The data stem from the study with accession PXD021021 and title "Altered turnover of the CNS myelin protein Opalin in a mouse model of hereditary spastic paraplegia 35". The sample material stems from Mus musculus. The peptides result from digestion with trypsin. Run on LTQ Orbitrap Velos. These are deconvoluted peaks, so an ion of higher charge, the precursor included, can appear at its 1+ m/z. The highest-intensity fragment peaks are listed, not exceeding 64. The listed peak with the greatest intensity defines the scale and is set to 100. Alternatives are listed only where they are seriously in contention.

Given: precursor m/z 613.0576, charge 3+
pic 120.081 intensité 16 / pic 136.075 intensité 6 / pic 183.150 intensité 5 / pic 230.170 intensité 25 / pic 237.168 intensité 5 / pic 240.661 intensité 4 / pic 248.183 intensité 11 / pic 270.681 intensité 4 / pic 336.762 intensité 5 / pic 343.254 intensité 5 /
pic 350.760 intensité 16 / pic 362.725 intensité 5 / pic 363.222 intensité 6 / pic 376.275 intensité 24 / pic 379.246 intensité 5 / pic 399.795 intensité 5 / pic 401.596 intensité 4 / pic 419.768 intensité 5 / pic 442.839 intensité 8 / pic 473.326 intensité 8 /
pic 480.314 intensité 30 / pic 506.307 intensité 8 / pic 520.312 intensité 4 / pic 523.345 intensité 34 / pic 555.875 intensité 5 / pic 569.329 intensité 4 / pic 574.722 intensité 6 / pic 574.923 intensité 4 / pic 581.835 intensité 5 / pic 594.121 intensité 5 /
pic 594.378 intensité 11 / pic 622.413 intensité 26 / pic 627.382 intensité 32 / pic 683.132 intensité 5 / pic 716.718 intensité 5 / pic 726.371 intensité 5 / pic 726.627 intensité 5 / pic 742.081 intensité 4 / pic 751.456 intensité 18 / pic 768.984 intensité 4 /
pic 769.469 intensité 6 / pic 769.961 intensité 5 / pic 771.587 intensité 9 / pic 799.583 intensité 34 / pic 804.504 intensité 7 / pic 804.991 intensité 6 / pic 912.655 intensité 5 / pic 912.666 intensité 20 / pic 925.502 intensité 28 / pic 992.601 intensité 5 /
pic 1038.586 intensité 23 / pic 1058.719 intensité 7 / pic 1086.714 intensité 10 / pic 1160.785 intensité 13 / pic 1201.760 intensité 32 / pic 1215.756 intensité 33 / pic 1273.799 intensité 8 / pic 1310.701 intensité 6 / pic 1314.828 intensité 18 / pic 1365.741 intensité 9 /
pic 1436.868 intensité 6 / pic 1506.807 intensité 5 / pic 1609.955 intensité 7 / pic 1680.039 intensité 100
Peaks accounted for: 376.275 = y1 +K[+229.1629], 523.345 = y2 +F, 622.413 = y3 +V, 751.456 = y4 +E, 925.502 = y5 +C[+71.0371], 1038.586 = y6 +L, 569.329 = y7^2+ +V, 350.760 = b2^2+ +[+229.1629]-K[+229.1629]L, 799.583 = b3 +V, 912.666 = b4 +L, 1086.714 = b5 +C[+71.0371], 1215.756 = b6 +E, 1314.828 = b7 +V, 771.587 = a3, 1058.719 = a5, 120.081 = imm. F, 230.170 = cleaved tag
Proposed sequence: [+229.1629]-K[+229.1629]LVLC[+71.0371]EVFK[+229.1629] (confidence 98%)
PTMs: a TMT 6/10/11-plex tag on the N-terminus, a TMT 6/10/11-plex tag on K1, propionamide on C5 and a TMT 6/10/11-plex tag on K9 | Molecular formula: C78[13C]12H152N15[15N]3O19S | Monoisotopic mass: 1836.1515 Da | Precursor mass error: -0.3 ppm | Bonds covered: 7 of 8 | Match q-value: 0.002 | Order not fixed by the main ion series: K1-L2